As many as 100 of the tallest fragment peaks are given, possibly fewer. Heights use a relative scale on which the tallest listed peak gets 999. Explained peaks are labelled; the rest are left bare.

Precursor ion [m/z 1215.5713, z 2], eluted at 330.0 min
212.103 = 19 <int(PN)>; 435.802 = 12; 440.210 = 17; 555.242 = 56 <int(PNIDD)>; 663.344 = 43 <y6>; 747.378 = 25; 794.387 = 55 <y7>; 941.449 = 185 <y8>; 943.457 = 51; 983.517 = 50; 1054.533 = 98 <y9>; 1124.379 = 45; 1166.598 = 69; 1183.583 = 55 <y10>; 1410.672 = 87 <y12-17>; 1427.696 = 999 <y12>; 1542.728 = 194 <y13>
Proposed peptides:
#1 GLYDPNIDDPFELFMSSTNVR (confidence 0.90)
Modifications: none
Formula: C108H160N26O36S
Precursor error: +2.9 ppm
Source protein: RNA cytidine acetyltransferase (BN1205_071125, V4YZY2)
Residues: 82-102
Species: Toxoplasma gondii

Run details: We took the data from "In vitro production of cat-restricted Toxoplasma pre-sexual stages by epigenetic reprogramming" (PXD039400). The study covers Homo sapiens and Toxoplasma gondii RH. Experimental condition: strain: RH AP2XII-1 mAID / AP2XI-2 mAID; material: infected human foreskin fibroblast cells; genotype: AP2XII-1 and AP2XI-2 conditional double knockdown (auxin-inducible degron); treatment: indole-3-acetic acid (AP2 depletion); time: 48 h; medium: DMEM with 10% fetal bovine serum. Peptides were produced with trypsin as the protease. Instrument for these spectra: Q Exactive HF.